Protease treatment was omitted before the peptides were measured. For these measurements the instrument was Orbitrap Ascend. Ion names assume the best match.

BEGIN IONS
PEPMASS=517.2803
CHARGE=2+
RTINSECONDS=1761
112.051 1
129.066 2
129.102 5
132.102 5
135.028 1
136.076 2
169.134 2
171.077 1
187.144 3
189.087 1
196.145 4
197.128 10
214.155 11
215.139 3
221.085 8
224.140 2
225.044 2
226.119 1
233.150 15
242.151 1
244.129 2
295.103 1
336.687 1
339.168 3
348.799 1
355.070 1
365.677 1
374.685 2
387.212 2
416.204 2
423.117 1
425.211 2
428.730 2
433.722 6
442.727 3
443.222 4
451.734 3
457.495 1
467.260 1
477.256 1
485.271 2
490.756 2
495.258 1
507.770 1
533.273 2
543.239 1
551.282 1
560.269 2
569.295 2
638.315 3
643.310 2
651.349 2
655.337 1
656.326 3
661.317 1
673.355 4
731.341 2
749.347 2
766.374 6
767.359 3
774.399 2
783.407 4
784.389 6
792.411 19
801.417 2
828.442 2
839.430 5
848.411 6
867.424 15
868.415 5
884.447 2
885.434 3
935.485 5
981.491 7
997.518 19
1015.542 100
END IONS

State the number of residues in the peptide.
Length: 9 residues.

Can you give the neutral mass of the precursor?
Using (m/z − 1.00728) × 2, the mass is 1032.546 Da.

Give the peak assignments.
792.411	y7+
233.150	y2+
214.155	a2+
784.389	b7-NH3+
132.102	y1+
783.407	b7-H2O+
673.355	b6+
443.222	b8-NH3++
656.326	b6-NH3+
442.727	b8-H2O++
215.139	y2-H2O+
339.168	b3-H2O+
451.734	b8++
885.434	b8-NH3+
884.447	b8-H2O+
801.417	b7+
774.399	y7-H2O+
224.140	b2-H2O+
569.295	b5-NH3+
485.271	b4+
655.337	b6-H2O+
467.260	b4-H2O+
242.151	b2+

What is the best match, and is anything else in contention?
* QIDKTSQTI [0.99]

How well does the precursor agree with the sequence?
Theory gives m/z 517.2798; the error is then +0.9 ppm.

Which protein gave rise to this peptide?
Leukocyte surface antigen CD53 (CD53, P19397), residues 209 to 217.

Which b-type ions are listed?
b2, b4, b6, b7 and b8.